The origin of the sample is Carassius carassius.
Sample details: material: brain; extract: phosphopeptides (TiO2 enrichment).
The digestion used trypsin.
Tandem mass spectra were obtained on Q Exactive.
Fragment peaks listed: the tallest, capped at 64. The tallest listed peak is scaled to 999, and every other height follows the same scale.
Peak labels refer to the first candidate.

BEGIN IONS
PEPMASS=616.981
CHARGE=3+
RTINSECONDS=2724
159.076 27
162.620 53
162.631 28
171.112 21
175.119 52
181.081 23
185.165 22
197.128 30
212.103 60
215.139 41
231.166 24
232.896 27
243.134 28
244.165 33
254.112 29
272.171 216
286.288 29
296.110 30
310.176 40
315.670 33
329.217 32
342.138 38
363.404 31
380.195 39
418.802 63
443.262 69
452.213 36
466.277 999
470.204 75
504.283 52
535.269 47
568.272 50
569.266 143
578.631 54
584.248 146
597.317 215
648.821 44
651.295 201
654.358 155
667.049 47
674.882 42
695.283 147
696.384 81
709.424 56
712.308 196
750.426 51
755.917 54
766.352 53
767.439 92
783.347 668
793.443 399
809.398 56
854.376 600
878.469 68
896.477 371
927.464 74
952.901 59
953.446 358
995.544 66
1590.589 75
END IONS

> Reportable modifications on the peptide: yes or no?
Yes, this peptide carries carbamidomethylation on C14.

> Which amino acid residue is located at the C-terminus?
Lysine, symbol K.

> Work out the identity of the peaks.
171.112  internal VA
212.103  internal NP
215.139  internal IE-CO
243.134  internal IE
310.176  y2
329.217  b3
443.262  b4
470.204  y3
584.248  y4
654.358  b6
695.283  y5-NH3
712.308  y5
750.426  b7-NH3
767.439  b7
783.347  y6
854.376  y7
878.469  b8-H2O
896.477  b8
953.446  y8
995.544  b9

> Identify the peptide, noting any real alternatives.
SKLNPNIEVAAQNC[Carbamidomethyl]YK
Reliability: confident

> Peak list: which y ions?
y2, y3, y4, y5, y6, y7 and y8.